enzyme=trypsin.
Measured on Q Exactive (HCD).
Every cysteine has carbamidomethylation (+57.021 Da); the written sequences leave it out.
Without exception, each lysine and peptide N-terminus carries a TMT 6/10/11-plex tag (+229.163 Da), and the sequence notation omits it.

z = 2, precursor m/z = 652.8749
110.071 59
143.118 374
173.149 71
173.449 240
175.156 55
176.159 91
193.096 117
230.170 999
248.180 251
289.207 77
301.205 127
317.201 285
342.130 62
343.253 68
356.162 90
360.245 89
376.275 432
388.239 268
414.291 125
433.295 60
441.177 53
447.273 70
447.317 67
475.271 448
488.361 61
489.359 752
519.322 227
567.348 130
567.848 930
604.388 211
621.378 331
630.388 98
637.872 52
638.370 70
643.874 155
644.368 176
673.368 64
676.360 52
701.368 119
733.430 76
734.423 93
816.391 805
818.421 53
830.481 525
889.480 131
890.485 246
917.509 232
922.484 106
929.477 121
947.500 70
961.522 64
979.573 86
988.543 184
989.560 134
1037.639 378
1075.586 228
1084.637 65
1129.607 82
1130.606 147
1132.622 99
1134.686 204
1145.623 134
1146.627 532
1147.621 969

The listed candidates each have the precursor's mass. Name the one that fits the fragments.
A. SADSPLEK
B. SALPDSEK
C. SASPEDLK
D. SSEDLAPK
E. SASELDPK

SASPEDLK (C). Matched fragment ions of the b and y series: 6 for A, 6 for B, 13 for C, 4 for D and 8 for E.

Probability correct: 0.99
Annotated peaks:
  230.17 tag ion
  289.21 a1
  317.20 b1
  342.13 internal-PED
  360.25 a2
  376.28 y1
  388.24 b2
  447.27 a3
  475.27 b3
  489.36 y2
  604.39 y3
  643.87 parent-H2O++
  644.37 parent-NH3++
  673.37 a5
  701.37 b5
  733.43 y4
  816.39 b6
  830.48 y5
  917.51 y6
  929.48 b7
  988.54 y7